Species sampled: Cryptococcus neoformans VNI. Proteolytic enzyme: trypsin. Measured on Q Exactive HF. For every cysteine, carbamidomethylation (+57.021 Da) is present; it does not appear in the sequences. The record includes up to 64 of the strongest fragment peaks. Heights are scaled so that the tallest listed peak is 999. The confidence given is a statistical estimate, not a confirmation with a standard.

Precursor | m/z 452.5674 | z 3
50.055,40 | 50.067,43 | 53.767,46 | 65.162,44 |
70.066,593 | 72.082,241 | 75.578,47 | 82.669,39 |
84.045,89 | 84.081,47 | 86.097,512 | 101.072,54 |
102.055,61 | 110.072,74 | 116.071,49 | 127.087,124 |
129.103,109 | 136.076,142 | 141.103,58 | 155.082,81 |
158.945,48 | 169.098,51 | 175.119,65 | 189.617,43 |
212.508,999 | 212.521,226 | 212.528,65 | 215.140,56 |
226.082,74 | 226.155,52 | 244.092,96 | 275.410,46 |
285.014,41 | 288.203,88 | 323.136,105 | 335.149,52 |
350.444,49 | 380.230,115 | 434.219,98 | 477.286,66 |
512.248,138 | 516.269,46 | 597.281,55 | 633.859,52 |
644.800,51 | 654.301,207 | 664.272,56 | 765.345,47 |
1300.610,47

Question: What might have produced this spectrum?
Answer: GPKPPPQGYVCR, 0.99

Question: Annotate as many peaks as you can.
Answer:
| m/z | ion |
|---|---|
| 70.07 | immonium P |
| 72.08 | immonium V |
| 84.05 | immonium Q-NH3 |
| 84.08 | immonium K-NH3 |
| 101.07 | immonium Q |
| 127.09 | a2 |
| 136.08 | immonium Y |
| 155.08 | b2 |
| 175.12 | y1 |
| 335.15 | y2 |
| 380.23 | b4 |
| 434.22 | y3 |
| 477.29 | b5 |
| 597.28 | y4 |
| 654.30 | y5 |
| 765.35 | y6-NH3 |

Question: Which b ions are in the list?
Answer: b2, b4 and b5.

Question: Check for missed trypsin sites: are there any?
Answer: None were missed.